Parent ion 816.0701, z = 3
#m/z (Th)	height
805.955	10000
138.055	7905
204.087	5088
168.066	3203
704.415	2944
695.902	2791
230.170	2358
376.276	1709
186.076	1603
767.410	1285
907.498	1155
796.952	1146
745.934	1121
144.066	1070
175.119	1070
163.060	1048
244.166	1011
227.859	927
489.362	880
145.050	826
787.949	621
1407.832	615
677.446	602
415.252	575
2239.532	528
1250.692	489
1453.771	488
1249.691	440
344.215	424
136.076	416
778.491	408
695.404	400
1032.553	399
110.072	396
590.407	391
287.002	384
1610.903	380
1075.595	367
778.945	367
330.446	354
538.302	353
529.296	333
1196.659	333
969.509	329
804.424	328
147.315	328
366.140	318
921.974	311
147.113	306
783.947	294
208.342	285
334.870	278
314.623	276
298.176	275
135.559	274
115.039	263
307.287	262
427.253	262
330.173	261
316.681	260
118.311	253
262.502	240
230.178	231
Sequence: (tmt)-NANTTSTIK(tmt), glycosylated (about 1038 Da of glycan, composition uncertain), 90%
Neutral mass: 2445.188 Da
Assignments: Y1(2+) 805.955 | oxonium HexNAc fragment 138.055 | oxonium HexNAc 204.087 | oxonium HexNAc-2H2O 168.066 | Y0(2+) 704.415 | tag ion 230.170 | y1 376.276 | oxonium HexNAc-H2O 186.076 | Y2(2+) 907.498 | oxonium HexNAc fragment 144.066 | y2 489.362 | Y0 1407.832 | y4 677.446 | b2 415.252 | b1 344.215 | y5 778.491 | b8 1032.553 | y3 590.407 | Y1 1610.903 | b3 529.296 | oxonium HexHexNAc 366.140

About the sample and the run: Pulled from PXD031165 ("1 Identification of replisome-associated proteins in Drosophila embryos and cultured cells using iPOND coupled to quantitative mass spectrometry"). Origin (species): Drosophila melanogaster. Experimental condition: extract: iPOND streptavidin pull-down of EdU-labelled nascent chromatin; multiplexed conditions: EdU pulse and thymidine chase replicates. Proteolytic enzyme: trypsin. Fragmentation was carried out by HCD.